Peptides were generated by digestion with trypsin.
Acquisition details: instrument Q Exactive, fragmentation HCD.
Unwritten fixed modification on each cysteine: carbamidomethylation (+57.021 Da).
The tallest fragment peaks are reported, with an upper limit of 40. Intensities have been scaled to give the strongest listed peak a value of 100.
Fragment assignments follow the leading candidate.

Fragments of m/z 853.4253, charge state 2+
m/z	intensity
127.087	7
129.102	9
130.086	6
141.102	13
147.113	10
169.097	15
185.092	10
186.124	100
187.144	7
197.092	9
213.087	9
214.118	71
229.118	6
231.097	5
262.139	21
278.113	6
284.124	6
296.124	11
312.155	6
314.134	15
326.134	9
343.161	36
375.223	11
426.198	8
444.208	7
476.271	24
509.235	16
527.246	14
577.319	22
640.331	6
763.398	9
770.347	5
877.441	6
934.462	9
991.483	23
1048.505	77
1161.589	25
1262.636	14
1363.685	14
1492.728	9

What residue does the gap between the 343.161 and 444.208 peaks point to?
It works out to 101.047, which fits threonine (T) (residue mass 101.048).

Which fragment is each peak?
y(1) (147.11), y(2) (262.14), y(3) (375.22), y(4) (476.27), y(5) (577.32), y(6) (763.40), y(7) (877.44), y(8) (934.46), y(9) (991.48), y(10) (1048.51), y(11) (1161.59), y(12) (1262.64), y(13) (1363.69), y(14) (1492.73), b(2) (214.12), b(3) (343.16), b(4) (444.21), y(1)-H2O (129.10), y(1)-NH3 (130.09), b(2)-NH3 (197.09), b(3)-NH3 (326.13), b(4)-H2O (426.20), b(5)-H2O (527.25), b(6)-H2O (640.33), a(2) (186.12), int. ET-H2O (213.09), int. VE (229.12), int. ET (231.10)

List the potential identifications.
NVETTLGGGNWTTLDK (confidence 99%)

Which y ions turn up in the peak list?
y1, y2, y3, y4, y5, y6, y7, y8, y9, y10, y11, y12, y13 and y14.

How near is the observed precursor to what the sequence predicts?
Theoretical m/z 853.4232; mass error +2.4 ppm.

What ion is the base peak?
Assignment for m/z 186.124: a(2), i.e. the first 2 residues (NV), charge 1+, minus CO.